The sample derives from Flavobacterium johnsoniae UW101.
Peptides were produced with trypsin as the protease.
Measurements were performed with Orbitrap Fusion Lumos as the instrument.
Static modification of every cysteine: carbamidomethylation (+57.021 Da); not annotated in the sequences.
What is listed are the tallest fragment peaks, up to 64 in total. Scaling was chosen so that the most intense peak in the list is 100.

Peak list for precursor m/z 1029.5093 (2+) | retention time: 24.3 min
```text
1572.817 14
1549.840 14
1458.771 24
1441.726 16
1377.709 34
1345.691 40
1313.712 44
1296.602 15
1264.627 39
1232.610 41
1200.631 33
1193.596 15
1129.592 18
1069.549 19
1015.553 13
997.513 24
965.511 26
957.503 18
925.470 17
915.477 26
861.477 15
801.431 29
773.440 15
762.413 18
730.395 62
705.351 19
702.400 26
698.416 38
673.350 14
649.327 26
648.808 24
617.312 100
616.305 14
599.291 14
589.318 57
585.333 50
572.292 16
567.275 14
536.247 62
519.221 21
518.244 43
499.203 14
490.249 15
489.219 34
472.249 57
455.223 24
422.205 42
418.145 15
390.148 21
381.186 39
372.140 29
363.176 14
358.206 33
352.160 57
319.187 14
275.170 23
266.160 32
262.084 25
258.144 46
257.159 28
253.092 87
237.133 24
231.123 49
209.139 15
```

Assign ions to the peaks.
[(275.170, "y2 +QK"), (422.205, "y3 +M[Oxidation]"), (536.247, "y4 +N"), (649.327, "y5 +L"), (762.413, "y6 +L"), (925.470, "y7 +Y"), (266.160, "b2 +KH"), (381.186, "b3 +D"), (518.244, "b4 +H"), (617.312, "b5 +V"), (730.395, "b6 +I"), (801.431, "b7 +A"), (915.477, "b8 +N"), (567.275, "b10++ +M[Oxidation]A"), (1296.602, "b11 +Y"), (648.808, "b11++"), (705.351, "b12++ +L"), (257.159, "y2-H2O"), (258.144, "y2-NH3"), (358.206, "y3-CH4SO"), (472.249, "y4-CH4SO"), (519.221, "y4-NH3"), (585.333, "y5-CH4SO"), (698.416, "y6-CH4SO"), (861.477, "y7-CH4SO"), (490.249, "y8-NH3++"), (1193.596, "y10-CH4SO"), (1264.627, "y11-CH4SO"), (1377.709, "y12-CH4SO"), (363.176, "b3-H2O"), (1069.549, "b10-CH4SO"), (1232.610, "b11-CH4SO"), (1345.691, "b12-CH4SO"), (1458.771, "b13-CH4SO"), (1572.817, "b14-CH4SO"), (589.318, "a5"), (702.400, "a6"), (773.440, "a7"), (997.513, "p-CH4SO++"), (352.160, "int(DHV)"), (390.148, "int(HDH)"), (489.219, "int(HDHV)")]

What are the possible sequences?
#1 KHDHVIANM[Oxidation]AYLLNM[Oxidation]QK	0.99

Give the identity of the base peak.
The annotation at m/z 617.312 is b5, which stands for the first 5 residues (KHDHV), charge 1+.

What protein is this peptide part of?
Tryptophan halogenase (Fjoh_1110, A5FKY4), residues 395 to 411.

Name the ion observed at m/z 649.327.
The ion y5 accounts for m/z 649.327: the last 5 residues (LNMQK), charge 1+.

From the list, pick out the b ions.
b2, b3, b4, b5, b6, b7, b8, b10, b11 and b12.